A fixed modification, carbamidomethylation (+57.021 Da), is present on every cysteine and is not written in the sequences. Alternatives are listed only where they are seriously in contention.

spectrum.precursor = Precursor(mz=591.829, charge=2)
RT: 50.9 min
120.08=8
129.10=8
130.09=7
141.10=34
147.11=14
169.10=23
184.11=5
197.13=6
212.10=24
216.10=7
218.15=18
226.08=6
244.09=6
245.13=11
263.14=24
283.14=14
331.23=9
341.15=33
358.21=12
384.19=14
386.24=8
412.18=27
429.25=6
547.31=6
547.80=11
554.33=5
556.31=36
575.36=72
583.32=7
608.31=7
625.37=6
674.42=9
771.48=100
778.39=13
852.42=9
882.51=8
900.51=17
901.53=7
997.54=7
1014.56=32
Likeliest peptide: APNEPVPFIAK 99%
Modified residues: none
Cleavages seen: 9 of 10
From protein: Dipeptidyl peptidase 3 (AO090023000980, Q2UG48)
Organism: Aspergillus oryzae
What each peak is: 771.48 is y7 | 575.36 is y5 | 556.31 is y10²⁺ | 141.10 is a2 | 341.15 is int PNE | 1014.56 is y9 | 412.18 is b4 | 212.10 is int PN | 169.10 is b2 | 218.15 is y2 | 900.51 is y8 | 283.14 is b3 | 147.11 is y1 | 384.19 is a4 | 358.21 is int PFI | 547.80 is y10-NH3²⁺ | 245.13 is int PF | 852.42 is b8 | 674.42 is y6 | 331.23 is y3 | 120.08 is Imm-F | 129.10 is y1-H2O | 882.51 is y8-H2O | 386.24 is y7²⁺ | 608.31 is b6 | 997.54 is y9-NH3 | 216.10 is int NE-CO | 583.32 is precursor-NH3²⁺ | 130.09 is y1-NH3 | 429.25 is int PFIA | 197.13 is int PV | 547.31 is y10-H2O²⁺ | 625.37 is int PVPFIA | 226.08 is int NE-H2O | 244.09 is int NE | 554.33 is int PVPFI | 184.11 is int PN-CO

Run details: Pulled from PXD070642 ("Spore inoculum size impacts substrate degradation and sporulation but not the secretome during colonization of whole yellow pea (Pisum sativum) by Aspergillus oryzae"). The study's record names Lathyrus oleraceus and Aspergillus oryzae RIB40. Sample details: material: aqueous extract of colonized pea; time: 7 days; medium: whole yellow pea (solid-state fermentation). Proteolysis was carried out with trypsin. Instrument for these spectra: Orbitrap Exploris 480.